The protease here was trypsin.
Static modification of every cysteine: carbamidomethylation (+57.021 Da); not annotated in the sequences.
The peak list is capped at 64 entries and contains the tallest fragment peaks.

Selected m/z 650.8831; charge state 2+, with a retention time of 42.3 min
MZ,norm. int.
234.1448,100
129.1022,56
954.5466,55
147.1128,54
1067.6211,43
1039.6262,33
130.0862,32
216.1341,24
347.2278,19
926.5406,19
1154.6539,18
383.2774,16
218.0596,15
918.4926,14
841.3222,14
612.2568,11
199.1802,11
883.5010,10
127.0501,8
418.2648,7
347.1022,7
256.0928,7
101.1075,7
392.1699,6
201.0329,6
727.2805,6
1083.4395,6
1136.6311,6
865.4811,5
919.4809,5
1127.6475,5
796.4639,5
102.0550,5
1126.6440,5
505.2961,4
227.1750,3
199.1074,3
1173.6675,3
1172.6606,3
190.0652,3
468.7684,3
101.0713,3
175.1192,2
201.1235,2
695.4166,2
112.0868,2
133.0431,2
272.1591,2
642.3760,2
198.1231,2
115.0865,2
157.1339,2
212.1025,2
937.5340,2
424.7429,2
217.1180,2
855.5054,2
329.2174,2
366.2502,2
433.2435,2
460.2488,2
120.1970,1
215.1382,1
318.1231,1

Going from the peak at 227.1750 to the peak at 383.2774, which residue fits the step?
Difference 156.1024, in line with arginine (R) (residue mass 156.1011).

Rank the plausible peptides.
LLRPNTTSALSK 99%

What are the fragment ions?
ion	m/z
y1	147.11
y2	234.14
y3	347.23
y4	418.26
y5	505.30
y9	918.49
b2	227.18
b3	383.28
b6	695.42
b7	796.46
b8	883.50
b9	954.55
b10	1067.62
b11	1154.65
y1-H2O	129.10
y1-NH3	130.09
y2-H2O	216.13
y2-NH3	217.12
y3-H2O	329.22
b3-NH3	366.25
b8-H2O	865.48
b8-H2O^2	433.24
b9-H2O^2	468.77
b11-H2O	1136.63
a2	199.18
a8	855.51
a9	926.54
a10	1039.63
parent-NH3^2	642.38
LS internal	201.12
PN internal	212.10
SAL internal	272.16
Imm-K	101.11
Imm-R-NH3	112.09

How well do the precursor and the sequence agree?
Calculated m/z 650.8828 implies an error of +0.5 ppm.